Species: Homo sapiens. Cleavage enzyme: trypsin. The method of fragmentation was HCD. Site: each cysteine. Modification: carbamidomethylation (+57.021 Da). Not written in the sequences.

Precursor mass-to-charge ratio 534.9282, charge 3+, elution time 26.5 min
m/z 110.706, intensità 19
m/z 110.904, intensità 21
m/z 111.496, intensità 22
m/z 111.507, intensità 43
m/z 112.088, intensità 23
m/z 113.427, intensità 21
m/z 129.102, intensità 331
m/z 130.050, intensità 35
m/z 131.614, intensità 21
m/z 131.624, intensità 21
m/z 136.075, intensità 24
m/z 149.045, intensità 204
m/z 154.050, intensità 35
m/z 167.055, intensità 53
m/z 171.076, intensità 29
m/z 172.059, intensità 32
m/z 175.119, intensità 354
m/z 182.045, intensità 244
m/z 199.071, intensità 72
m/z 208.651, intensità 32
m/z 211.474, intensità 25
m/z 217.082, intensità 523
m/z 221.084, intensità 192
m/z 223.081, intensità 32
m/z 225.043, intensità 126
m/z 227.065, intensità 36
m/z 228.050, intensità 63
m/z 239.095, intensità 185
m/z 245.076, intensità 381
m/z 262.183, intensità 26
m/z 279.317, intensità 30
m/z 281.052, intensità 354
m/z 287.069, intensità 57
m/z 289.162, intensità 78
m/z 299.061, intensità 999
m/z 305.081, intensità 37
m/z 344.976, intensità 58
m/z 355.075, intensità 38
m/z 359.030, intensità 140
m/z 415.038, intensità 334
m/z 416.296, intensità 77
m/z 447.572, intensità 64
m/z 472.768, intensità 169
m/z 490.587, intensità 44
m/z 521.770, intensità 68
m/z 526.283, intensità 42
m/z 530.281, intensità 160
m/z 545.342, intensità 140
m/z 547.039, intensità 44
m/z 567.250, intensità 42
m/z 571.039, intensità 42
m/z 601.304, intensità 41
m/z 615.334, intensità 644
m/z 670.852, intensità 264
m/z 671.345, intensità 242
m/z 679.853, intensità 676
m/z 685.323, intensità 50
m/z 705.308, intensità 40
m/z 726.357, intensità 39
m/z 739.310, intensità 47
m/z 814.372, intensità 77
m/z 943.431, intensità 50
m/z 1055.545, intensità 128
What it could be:
- N(deam)EEGLDRNEEIKR (prob. 0.99)
Chemical formula: C64H107N21O27 | Calculated mass: 1601.7645 Da | Backbone bonds with an ion: 7 of 12 | Organism: Homo sapiens | Residues the ladder does not order: N1-E2, G4-L5, R7-E9, I11-K12
Assignments:
m/z 110.706, intensità 19 (n/a)
m/z 110.904, intensità 21 (n/a)
m/z 111.496, intensità 22 (n/a)
m/z 111.507, intensità 43 (n/a)
m/z 112.088, intensità 23 (imm. R-NH3)
m/z 113.427, intensità 21 (n/a)
m/z 129.102, intensità 331 (n/a)
m/z 130.050, intensità 35 (n/a)
m/z 131.614, intensità 21 (n/a)
m/z 131.624, intensità 21 (n/a)
m/z 136.075, intensità 24 (n/a)
m/z 149.045, intensità 204 (n/a)
m/z 154.050, intensità 35 (n/a)
m/z 167.055, intensità 53 (n/a)
m/z 171.076, intensità 29 (n/a)
m/z 172.059, intensità 32 (n/a)
m/z 175.119, intensità 354 (y1)
m/z 182.045, intensità 244 (n/a)
m/z 199.071, intensità 72 (n/a)
m/z 208.651, intensità 32 (y3++)
m/z 211.474, intensità 25 (n/a)
m/z 217.082, intensità 523 (a2)
m/z 221.084, intensità 192 (n/a)
m/z 223.081, intensità 32 (n/a)
m/z 225.043, intensità 126 (n/a)
m/z 227.065, intensità 36 (b2-H2O)
m/z 228.050, intensità 63 (b2-NH3)
m/z 239.095, intensità 185 (n/a)
m/z 245.076, intensità 381 (b2)
m/z 262.183, intensità 26 (n/a)
m/z 279.317, intensità 30 (n/a)
m/z 281.052, intensità 354 (n/a)
m/z 287.069, intensità 57 (n/a)
m/z 289.162, intensità 78 (n/a)
m/z 299.061, intensità 999 (n/a)
m/z 305.081, intensità 37 (n/a)
m/z 344.976, intensità 58 (n/a)
m/z 355.075, intensità 38 (n/a)
m/z 359.030, intensità 140 (n/a)
m/z 415.038, intensità 334 (n/a)
m/z 416.296, intensità 77 (y3)
m/z 447.572, intensità 64 (n/a)
m/z 472.768, intensità 169 (y7++)
m/z 490.587, intensità 44 (n/a)
m/z 521.770, intensità 68 (y8-NH3++)
m/z 526.283, intensità 42 (n/a)
m/z 530.281, intensità 160 (y8++)
m/z 545.342, intensità 140 (y4)
m/z 547.039, intensità 44 (n/a)
m/z 567.250, intensità 42 (n/a)
m/z 571.039, intensità 42 (n/a)
m/z 601.304, intensità 41 (n/a)
m/z 615.334, intensità 644 (y10++)
m/z 670.852, intensità 264 (y11-H2O++)
m/z 671.345, intensità 242 (y11-NH3++)
m/z 679.853, intensità 676 (y11++)
m/z 685.323, intensità 50 (n/a)
m/z 705.308, intensità 40 (n/a)
m/z 726.357, intensità 39 (n/a)
m/z 739.310, intensità 47 (n/a)
m/z 814.372, intensità 77 (n/a)
m/z 943.431, intensità 50 (n/a)
m/z 1055.545, intensità 128 (n/a)